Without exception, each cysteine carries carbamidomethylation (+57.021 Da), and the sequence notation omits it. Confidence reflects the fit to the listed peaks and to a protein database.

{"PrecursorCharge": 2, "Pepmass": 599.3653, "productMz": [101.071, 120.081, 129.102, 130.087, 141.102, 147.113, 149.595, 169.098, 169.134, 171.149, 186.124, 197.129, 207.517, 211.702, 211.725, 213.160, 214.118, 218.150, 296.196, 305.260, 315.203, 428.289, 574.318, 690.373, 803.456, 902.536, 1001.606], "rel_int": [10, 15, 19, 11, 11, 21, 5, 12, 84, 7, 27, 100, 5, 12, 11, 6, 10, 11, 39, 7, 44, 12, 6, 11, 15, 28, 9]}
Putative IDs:
  VPVVLFDLPAK, very strong, 99%
Molecular formula: C59H96N12O14 | Calculated mass: 1196.7169 Da | Error: -0.7 ppm | Explained intensity: 80% | From protein: 3-hydroxyacyl-CoA dehydrogenase/enoyl-CoA hydratase family protein (H16_A0461, Q0KEG0) | Protein positions: 30-40 | Taxon: Cupriavidus necator
What each peak is:
- imm F, 120.081
- y1-H2O, 129.102
- y1-NH3, 130.087
- internal PA-CO, 141.102
- y1, 147.113
- internal PA, 169.098
- a2, 169.134
- b2, 197.129
- internal VL, 213.160
- y2, 218.150
- b3, 296.196
- y3, 315.203
- y4, 428.289
- y7, 803.456
- y8, 902.536
- y9, 1001.606

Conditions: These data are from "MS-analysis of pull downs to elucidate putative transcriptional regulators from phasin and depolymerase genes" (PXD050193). The sample material stems from Cupriavidus necator H16. Recorded for this sample: strain: Re2058/pCB113 (derived from H16); material: promoter pull-down eluate from crude protein extract; medium: mineral salts medium with canola oil and urea; treatment: promoter DNA pull-down. Digest: trypsin. Instrument of acquisition: Q Exactive HF. Processing: isotope clusters collapsed and converted to charge 1; other peaks left as measured.